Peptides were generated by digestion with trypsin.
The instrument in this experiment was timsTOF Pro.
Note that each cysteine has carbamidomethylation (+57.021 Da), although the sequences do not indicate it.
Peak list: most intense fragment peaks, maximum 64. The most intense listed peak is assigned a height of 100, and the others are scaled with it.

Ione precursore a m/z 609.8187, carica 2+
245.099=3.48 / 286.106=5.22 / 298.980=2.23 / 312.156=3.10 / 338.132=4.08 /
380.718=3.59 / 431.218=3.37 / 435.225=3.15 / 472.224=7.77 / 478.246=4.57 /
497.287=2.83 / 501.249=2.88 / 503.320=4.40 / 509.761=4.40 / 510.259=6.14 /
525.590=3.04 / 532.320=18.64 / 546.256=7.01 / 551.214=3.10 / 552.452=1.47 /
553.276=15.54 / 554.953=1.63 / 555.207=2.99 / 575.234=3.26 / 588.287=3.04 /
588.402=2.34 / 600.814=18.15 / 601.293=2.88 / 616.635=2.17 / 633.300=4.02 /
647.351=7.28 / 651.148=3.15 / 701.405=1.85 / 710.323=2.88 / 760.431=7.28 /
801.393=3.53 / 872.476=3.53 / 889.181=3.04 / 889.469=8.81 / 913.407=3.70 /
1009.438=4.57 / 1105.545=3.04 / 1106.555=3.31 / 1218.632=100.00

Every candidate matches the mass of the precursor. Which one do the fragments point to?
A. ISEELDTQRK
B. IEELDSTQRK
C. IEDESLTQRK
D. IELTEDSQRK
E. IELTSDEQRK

Candidate A: ISEELDTQRK. How many b and y ions match? 8 for A, 3 for B, 3 for C, 2 for D and 2 for E.

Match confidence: 99%
Peak annotations:
532.32	y4
647.35	y5
760.43	y6
380.72	y6++
889.47	y7
509.76	y8++
1105.55	y9
553.28	y9++
501.25	y8-NH3++
312.16	b3-H2O
600.81	precursor-H2O++
1218.63	precursor
1106.56	y9 M+1